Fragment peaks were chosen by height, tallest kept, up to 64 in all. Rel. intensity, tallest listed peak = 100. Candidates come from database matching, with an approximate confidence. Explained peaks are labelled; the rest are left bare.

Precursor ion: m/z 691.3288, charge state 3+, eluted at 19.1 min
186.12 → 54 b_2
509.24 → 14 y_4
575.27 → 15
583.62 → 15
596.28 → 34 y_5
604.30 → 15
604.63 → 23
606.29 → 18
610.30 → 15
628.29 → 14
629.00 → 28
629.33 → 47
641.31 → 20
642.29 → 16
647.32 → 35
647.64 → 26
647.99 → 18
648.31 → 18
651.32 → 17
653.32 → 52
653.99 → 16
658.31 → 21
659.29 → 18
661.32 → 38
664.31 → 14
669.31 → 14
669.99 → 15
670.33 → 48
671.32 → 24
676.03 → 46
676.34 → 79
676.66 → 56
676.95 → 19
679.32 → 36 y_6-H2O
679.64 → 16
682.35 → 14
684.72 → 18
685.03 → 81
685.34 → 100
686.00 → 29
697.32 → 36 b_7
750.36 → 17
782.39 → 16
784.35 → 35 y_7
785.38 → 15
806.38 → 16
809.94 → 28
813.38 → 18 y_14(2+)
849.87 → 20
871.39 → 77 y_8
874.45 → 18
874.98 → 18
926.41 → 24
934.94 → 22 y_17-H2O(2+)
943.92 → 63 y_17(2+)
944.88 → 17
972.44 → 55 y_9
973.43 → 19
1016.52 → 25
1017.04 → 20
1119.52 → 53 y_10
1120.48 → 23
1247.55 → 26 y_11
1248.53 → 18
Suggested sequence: GKSSSYSKQFTSSTSYNRG - secure
PTMs: none
Molecular formula: C87H134N26O33
Calculated monoisotopic mass: 2070.9607 Da
Precursor mass error: +1.9 ppm
Explained intensity: 28%
From protein: Fibrinogen alpha chain (FGA, P02671)
Protein positions: 574-592
Protein's organism: Homo sapiens
Precursor neutral mass: 2070.965 Da

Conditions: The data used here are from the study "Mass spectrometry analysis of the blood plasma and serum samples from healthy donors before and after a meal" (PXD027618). organism=Homo sapiens. The sample: material: blood serum; clinical group: healthy; extract: endogenous peptides (below 10 kDa ultrafiltrate, C18 desalted). The workflow contained no protease digestion step. Source instrument: Q Exactive HF.